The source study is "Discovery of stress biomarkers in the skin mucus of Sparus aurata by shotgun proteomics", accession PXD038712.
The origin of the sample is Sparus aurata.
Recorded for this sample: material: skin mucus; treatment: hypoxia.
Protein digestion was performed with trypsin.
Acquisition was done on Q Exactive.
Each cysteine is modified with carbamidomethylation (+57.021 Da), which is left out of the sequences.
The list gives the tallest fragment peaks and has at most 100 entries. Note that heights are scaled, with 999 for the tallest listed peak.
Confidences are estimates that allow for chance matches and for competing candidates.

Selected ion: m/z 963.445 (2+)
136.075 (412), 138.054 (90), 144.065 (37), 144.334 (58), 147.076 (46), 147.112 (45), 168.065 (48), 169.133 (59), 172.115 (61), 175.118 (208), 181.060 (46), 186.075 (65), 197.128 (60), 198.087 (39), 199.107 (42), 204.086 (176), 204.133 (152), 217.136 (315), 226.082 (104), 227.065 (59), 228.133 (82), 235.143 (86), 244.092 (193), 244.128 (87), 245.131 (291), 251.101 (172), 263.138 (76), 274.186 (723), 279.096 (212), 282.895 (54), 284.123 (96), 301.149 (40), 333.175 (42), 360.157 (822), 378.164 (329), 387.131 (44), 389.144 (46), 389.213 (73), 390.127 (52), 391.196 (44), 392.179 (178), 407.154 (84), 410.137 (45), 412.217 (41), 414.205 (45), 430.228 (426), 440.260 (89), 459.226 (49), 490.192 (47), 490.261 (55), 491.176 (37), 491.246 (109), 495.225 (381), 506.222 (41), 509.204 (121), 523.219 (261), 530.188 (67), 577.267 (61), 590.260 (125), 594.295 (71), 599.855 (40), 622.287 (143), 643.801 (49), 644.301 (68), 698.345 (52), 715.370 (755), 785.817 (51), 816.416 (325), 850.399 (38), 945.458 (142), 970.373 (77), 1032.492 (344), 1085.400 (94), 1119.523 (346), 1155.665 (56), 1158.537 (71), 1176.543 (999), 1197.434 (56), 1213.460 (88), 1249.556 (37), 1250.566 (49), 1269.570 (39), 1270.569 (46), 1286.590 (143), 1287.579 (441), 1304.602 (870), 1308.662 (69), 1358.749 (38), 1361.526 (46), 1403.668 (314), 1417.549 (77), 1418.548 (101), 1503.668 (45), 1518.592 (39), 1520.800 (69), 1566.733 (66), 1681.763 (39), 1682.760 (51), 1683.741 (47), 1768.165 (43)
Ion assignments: 175.118 [y1 +R], 274.186 [y2 +V], 389.213 [y3 +D], 490.261 [y4 +T], 715.370 [y6 +PQ], 816.416 [y7 +T], 945.458 [y8 +E], 1032.492 [y9 +S], 1119.523 [y10 +S], 1176.543 [y11 +G], 1304.602 [y12 +Q], 1403.668 [y13 +V], 1566.733 [y14 +Y], 1681.763 [y15 +D], 245.131 [b2 +ML], 360.157 [b3 +D], 523.219 [b4 +Y], 622.287 [b5 +V], 698.345 [y6-NH3], 1158.537 [y11-H2O], 1286.590 [y12-H2O], 1287.579 [y12-NH3], 643.801 [y12-H2O 2+], 217.136 [a2], 495.225 [a4], 594.295 [a5], 199.107 [internal TP], 228.133 [internal VQ], 235.143 [internal YV-CO], 251.101 [internal DY-CO], 263.138 [internal YV], 279.096 [internal DY], 378.164 [internal DYV], 391.196 [internal YVQ], 392.179 [internal LDY], 491.246 [internal LDYV], 506.222 [internal DYVQ], 136.075 [imm Y], 644.301 [y12-H2O 2+ iso1], 1682.760 [y15 iso1]
Sequence: MLDYVQGSSETPQTDVR
Posterior probability: 0.99
Other possibilities: none close
Formula: C80H128N22O31S
Calculated mass: 1924.8837 Da
Explained intensity: 70%
Bond coverage: 14 of 16
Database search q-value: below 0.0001
Protein match: Neutral alpha-glucosidase AB (GANAB, A0A671WPC5)
Taxon: Sparus aurata
Measured neutral mass: 1924.875 Da
Stretches of unproven order: M1-L2, P12-Q13